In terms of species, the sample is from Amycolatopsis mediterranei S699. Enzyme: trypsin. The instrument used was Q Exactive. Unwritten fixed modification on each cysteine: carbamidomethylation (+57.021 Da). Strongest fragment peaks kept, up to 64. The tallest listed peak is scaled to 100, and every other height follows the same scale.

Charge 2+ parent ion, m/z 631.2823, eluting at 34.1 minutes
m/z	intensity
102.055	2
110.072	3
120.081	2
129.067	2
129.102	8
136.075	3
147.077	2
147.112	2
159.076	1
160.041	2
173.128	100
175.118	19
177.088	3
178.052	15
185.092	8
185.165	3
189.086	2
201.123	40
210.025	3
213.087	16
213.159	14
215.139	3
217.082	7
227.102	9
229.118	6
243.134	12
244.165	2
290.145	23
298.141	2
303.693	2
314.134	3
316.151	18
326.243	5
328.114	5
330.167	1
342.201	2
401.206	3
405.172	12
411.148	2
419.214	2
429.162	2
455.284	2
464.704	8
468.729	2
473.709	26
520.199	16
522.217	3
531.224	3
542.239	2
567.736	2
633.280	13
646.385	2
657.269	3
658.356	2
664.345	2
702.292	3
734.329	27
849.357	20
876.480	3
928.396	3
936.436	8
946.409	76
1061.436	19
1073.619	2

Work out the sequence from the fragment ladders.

Since the precursor at m/z 631.2823 has charge 2+, its neutral mass is 1260.550 Da.

With water plus a proton (19.018) as the starting point, the y ladder from the C-terminus reads:
y1 175.118: +156.100 = R
y2 290.145: +115.027 = D
y3 405.172: +115.027 = D
y4 520.199: +115.027 = D
y5 633.280: +113.081 = L/I
y6 734.329: +101.049 = T
y7 849.357: +115.028 = D
y8 946.409: +97.052 = P
y9 1061.436: +115.027 = D
Between the last y ion and the whole peptide (MH+): 200.12 = tentatively L/I + S, or T + V, order unknown

b ladder, read from the N-terminal end, beginning with a proton (1.007):
b2 201.123: +200.116 = tentatively L/I + S, or T + V, order unknown
b3 316.151: +115.028 = D

That gives {200.116}DPDTLDDDR; these steps do not settle the rest. Each L may be isoleucine.

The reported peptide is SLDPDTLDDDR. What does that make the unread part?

The gap of 200.116 is SL, calculated 200.116.
Whole peptide: calculated 1260.547 Da, measured 1260.550.

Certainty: 0.99
Marked peaks: 173.13 is a2, 946.41 is y8, 201.12 is b2, 734.33 is y6, 473.71 is y8++, 290.15 is y2, 849.36 is y7, 1061.44 is y9, 175.12 is y1, 316.15 is b3, 520.20 is y4, 213.09 is internal-DP, 633.28 is y5, 405.17 is y3, 185.09 is internal-DP-CO, 464.70 is y8-H2O++, 217.08 is internal-DT, 229.12 is internal-LD, 328.11 is internal-DPD, 215.14 is internal-TL, 531.22 is y9++, 522.22 is y9-H2O++, 928.40 is y8-H2O, 314.13 is internal-PDT, 657.27 is internal-PDTLDD, 429.16 is internal-DPDT, 298.14 is b3-H2O, 189.09 is internal-DT-CO, 330.17 is internal-DTL